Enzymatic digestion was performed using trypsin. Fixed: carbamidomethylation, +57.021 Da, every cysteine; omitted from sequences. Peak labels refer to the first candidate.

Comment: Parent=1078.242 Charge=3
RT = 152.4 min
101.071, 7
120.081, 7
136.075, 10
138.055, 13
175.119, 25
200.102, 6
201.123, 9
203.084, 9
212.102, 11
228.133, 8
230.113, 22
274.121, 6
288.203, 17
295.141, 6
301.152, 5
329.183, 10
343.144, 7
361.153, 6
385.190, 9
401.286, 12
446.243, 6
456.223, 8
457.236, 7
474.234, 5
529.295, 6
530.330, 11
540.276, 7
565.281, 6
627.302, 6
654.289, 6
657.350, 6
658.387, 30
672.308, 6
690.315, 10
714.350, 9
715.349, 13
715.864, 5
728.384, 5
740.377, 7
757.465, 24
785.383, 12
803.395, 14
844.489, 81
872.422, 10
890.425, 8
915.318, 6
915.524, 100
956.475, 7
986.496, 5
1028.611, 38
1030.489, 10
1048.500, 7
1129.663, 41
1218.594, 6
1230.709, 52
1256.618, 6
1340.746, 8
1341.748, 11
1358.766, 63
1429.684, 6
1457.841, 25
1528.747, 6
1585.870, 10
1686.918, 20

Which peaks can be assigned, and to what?
Q immonium	101.071
y1	175.119
internal AQ	200.102
internal SL	201.123
b2	203.084
internal QT-H2O	212.102
internal QV	228.133
internal QT	230.113
b3	274.121
y2	288.203
internal AQT	301.152
internal QTV	329.183
b4-H2O	343.144
b4	361.153
y3	401.286
a5	446.243
b5-H2O	456.223
b5	474.234
y4	530.330
y5	658.387
b7-H2O	672.308
b7	690.315
y6	757.465
b8-H2O	785.383
b8	803.395
y7	844.489
b9-H2O	872.422
b9	890.425
y8	915.524
y9	1028.611
b11-H2O	1030.489
b11	1048.500
y10	1129.663
b13	1218.594
y11	1230.709
y12-H2O	1340.746
y12-NH3	1341.748
y12	1358.766
b15-H2O	1429.684
y13	1457.841
b16-H2O	1528.747
y14	1585.870
y15	1686.918

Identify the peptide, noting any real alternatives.
MAASLSELSGTVAQTVTQVQTTLASVQELLR [very high]